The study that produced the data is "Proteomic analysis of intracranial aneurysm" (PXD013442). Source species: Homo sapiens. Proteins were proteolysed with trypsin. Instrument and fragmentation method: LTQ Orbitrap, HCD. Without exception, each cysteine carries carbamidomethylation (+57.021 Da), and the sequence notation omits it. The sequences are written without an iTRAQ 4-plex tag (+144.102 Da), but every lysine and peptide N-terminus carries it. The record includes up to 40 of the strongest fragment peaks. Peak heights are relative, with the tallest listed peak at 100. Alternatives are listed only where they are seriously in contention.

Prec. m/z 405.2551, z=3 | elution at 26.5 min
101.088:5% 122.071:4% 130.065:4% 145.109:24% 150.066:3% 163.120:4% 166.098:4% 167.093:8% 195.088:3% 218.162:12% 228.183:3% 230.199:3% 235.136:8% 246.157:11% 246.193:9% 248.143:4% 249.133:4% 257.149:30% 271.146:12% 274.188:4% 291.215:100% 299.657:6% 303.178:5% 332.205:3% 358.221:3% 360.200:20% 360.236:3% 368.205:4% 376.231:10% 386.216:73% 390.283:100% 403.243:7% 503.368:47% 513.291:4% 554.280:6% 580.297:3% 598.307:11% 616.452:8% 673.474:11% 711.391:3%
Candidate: TGTHGLLVK (almost certain, 99%)
Modifications: only the fixed ones; Molecular formula: C49[13C]6H96N14[15N]2O14; Intensity explained: 77%; Backbone bonds with an ion: 7 of 8; Neutral mass: 1212.743 Da
Explained peaks:
- y1, 291.215
- y2, 390.283
- y3, 503.368
- y4, 616.452
- y5, 673.474
- b1, 246.157
- b2, 303.178
- b4++, 271.146
- b5, 598.307
- b5++, 299.657
- b6, 711.391
- y1-NH3, 274.188
- b3-H2O, 386.216
- b5-H2O, 580.297
- a1, 218.162
- a3, 376.231
- int HG-CO, 167.093
- int HG, 195.088
- intact tag, 145.109